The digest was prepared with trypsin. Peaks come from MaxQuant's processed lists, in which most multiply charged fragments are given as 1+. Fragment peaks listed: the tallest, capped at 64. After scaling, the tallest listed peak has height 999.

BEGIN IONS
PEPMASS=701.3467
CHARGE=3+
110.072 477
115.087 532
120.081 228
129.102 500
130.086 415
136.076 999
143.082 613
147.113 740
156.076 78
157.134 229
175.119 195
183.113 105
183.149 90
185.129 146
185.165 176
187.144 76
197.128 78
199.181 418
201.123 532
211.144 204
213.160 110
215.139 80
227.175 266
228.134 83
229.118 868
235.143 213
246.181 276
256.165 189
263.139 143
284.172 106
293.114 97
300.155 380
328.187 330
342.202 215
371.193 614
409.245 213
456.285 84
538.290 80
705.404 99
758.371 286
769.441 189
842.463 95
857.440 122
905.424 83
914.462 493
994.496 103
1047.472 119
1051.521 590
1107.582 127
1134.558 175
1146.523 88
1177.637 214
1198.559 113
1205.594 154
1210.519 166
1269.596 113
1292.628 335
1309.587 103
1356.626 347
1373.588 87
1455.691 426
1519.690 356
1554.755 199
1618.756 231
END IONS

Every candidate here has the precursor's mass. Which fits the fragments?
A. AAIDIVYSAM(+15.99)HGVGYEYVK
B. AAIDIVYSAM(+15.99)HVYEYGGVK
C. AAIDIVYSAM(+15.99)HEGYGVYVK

Candidate A, AAIDIVYSAM(+15.99)HGVGYEYVK.

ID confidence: 99%
Annotation:
136.076 Y immonium
229.118 int ID
147.113 y1+
371.193 b4+
143.082 b2+
1051.521 b10+
115.087 a2+
201.123 int ID-CO
129.102 y1-H2O+
914.462 y8+
110.072 H immonium
1455.691 y13-CH4SO+
130.086 y1-NH3+
300.155 int AID
1519.690 y13+
1356.626 y12+
1292.628 y12-CH4SO+
328.187 int DIV
758.371 y6+
246.181 y2+
1618.756 y14+
157.134 int AI-CO
342.202 int IDI
409.245 y3+
235.143 int VY-CO
1554.755 y14-CH4SO+
256.165 b3+
185.165 int IV-CO
1134.558 y10-CH4SO+
1205.594 y11-CH4SO+
185.129 int AI
263.139 int VY
857.440 y7+
1269.596 y11+
1198.559 y10+
213.160 int IV
293.114 int YE
538.290 y4+